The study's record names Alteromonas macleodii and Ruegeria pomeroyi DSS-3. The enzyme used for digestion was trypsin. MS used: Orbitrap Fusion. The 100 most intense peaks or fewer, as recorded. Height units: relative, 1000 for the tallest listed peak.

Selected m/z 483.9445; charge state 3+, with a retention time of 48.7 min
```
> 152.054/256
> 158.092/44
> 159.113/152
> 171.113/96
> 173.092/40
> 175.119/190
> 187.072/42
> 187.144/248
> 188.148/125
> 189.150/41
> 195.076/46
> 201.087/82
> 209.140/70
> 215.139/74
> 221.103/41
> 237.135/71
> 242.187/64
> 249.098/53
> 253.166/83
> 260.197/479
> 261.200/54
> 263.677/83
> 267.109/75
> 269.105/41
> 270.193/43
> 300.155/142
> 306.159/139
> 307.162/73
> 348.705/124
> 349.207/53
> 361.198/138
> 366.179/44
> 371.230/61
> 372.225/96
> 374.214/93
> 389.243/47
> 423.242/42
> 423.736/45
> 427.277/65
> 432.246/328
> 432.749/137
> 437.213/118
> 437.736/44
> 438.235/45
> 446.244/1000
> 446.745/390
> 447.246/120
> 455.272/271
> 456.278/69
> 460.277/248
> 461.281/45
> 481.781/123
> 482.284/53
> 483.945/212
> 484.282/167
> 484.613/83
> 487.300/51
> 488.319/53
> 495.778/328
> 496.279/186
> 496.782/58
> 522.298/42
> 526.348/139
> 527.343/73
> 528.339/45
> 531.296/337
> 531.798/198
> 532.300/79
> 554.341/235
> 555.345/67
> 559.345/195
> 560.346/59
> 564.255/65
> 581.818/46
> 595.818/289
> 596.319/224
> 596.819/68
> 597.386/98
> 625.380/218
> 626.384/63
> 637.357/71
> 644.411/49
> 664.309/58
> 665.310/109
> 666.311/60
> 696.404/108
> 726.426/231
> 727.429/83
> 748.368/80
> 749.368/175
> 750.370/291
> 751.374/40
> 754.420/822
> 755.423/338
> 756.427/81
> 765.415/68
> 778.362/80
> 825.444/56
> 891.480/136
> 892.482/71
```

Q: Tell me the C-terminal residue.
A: Lysine (K).

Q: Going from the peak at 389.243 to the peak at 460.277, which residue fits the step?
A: Here the gap is 71.034, a match for alanine (A) with its residue mass of 71.037.

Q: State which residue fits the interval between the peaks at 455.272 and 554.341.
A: Here the gap is 99.069, a match for valine (V) with its residue mass of 99.068.

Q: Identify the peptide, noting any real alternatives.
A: IRGQVAEHVAELK
Confidence: 99%

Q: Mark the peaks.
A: 171.113 [int(VA)], 173.092 [int(AE-CO)], 201.087 [int(AE)], 209.140 [int(HV-CO)], 237.135 [int(HV)], 242.187 [y2-H2O], 249.098 [int(EH-H2O)], 253.166 [b2-NH3], 260.197 [y2], 261.200 [y2 iso1], 267.109 [int(EH)], 270.193 [b2], 300.155 [int(VAE)], 348.705 [y6(2+)], 349.207 [y6(2+) iso1], 366.179 [int(EHV)], 371.230 [y3-H2O], 389.243 [y3], 427.277 [a4], 437.213 [int(VAEH)], 446.244 [b8(2+)], 446.745 [b8(2+) iso1], 447.246 [b8(2+) iso2], 455.272 [b4], 456.278 [b4 iso1], 460.277 [y4], 461.281 [y4 iso1], 483.945 [p(3+)], 484.282 [p(3+) iso1], 484.613 [p(3+) iso2], 495.778 [b9(2+)], 496.279 [b9(2+) iso1], 496.782 [b9(2+) iso2], 526.348 [a5], 531.296 [b10(2+)], 531.798 [b10(2+) iso1], 532.300 [b10(2+) iso2], 554.341 [b5], 555.345 [b5 iso1], 559.345 [y5], 560.346 [y5 iso1], 581.818 [y11-H2O(2+)], 595.818 [b11(2+)], 596.319 [b11(2+) iso1], 596.819 [b11(2+) iso2], 597.386 [a6], 625.380 [b6], 626.384 [b6 iso1], 696.404 [y6], 726.426 [a7], 727.429 [a7 iso1], 754.420 [b7], 755.423 [b7 iso1], 756.427 [b7 iso2], 825.444 [y7], 891.480 [b8], 892.482 [b8 iso1]

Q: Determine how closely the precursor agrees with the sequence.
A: That is an error of +1.2 ppm, since the calculated m/z is 483.9439.

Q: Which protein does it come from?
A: Bifunctional protein FolD 1/3 (folD1, Q5LNV2, Ruegeria pomeroyi), residues 15 to 27.

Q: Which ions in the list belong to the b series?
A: b2, b4, b5, b6, b7, b8, b9, b10 and b11.